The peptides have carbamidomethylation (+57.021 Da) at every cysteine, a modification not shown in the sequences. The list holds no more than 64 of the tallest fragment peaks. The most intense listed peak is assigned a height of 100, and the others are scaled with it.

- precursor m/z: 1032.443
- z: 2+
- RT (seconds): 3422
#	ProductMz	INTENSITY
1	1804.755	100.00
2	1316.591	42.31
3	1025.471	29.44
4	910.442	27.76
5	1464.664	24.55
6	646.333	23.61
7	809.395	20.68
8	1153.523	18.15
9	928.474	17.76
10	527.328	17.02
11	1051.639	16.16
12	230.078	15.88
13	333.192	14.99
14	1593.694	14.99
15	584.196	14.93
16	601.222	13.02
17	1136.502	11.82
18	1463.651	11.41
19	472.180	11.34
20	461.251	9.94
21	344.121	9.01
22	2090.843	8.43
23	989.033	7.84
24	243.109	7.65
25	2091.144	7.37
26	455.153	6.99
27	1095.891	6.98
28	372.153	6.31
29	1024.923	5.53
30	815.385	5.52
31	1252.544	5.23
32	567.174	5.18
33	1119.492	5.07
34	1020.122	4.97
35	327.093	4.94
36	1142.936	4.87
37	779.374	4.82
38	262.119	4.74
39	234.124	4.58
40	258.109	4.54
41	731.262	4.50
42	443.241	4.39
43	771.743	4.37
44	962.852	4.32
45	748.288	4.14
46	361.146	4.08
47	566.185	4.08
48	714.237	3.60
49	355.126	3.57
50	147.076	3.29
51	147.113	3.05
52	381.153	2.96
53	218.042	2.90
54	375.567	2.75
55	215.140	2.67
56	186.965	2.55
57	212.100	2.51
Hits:
#1 NDNQEFYQDTYGQQWK | 0.99
PTMs: none
Molecular formula: C91H122N24O32
Share of listed intensity explained: 50%
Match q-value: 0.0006
Protein: Heterogeneous nuclear ribonucleoprotein R (HNRNPR, O43390)
Species: Homo sapiens
Measured neutral mass: 2062.871 Da
Residues whose order the peaks leave open: N1-D2, G12-Q13
Peak labels: 147.11 y1, 333.19 y2, 461.25 y3, 646.33 y5, 809.40 y6, 910.44 y7, 1025.47 y8, 1153.52 y9, 1316.59 y10, 1463.65 y11, 230.08 b2, 344.12 b3, 472.18 b4, 601.22 b5, 748.29 b6, 443.24 y3-H2O, 1136.50 y9-NH3, 327.09 b3-NH3, 455.15 b4-NH3, 584.20 b5-NH3, 731.26 b6-NH3, 243.11 int NQ, 258.11 int QE, 372.15 int NQE

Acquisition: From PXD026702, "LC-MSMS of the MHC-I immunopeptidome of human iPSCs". Organism of origin: Homo sapiens. Conditions of this sample: strain: Fibro-iPSC; material: cells; treatment: untreated; extract: MHC class I immunoprecipitation (W6/32). No digest: the peptides were measured without adding a protease. Acquisition was done on Q Exactive HF.